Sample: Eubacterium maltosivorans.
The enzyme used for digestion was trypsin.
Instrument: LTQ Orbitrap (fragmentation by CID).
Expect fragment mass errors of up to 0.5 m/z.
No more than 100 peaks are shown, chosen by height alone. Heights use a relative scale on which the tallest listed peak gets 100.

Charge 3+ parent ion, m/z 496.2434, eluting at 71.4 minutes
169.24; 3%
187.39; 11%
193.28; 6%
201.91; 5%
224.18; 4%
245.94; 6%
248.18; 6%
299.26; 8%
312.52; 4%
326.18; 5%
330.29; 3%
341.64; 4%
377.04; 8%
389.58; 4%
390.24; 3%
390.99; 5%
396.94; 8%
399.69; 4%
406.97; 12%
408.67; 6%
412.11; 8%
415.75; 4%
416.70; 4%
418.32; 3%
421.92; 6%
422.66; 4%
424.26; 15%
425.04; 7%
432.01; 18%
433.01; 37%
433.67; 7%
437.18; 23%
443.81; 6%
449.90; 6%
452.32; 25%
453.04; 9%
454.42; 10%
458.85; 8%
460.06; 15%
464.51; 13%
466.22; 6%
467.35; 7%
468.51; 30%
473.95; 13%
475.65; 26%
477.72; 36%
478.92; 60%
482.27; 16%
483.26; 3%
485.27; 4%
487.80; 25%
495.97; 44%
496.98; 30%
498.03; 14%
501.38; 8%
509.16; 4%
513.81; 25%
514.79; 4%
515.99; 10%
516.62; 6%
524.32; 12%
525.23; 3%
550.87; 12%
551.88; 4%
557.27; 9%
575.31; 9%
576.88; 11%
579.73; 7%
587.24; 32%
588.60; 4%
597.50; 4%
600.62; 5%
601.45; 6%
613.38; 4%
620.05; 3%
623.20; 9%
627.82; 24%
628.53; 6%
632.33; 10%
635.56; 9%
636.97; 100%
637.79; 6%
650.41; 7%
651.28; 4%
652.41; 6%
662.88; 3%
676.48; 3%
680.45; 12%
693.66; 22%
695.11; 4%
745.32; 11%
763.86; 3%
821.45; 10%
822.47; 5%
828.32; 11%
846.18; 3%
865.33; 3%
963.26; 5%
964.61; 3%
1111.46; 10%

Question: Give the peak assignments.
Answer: 248.18 (y2) | 524.32 (y4) | 623.20 (y5) | 680.45 (y6) | 636.97 (y10^2) | 693.66 (y11^2) | 433.01 (b7^2) | 482.27 (b8^2) | 627.82 (y10-H2O^2) | 326.18 (b3-H2O) | 525.23 (y4+i)

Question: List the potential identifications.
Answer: TLEHYYGVFETK, probability 0.98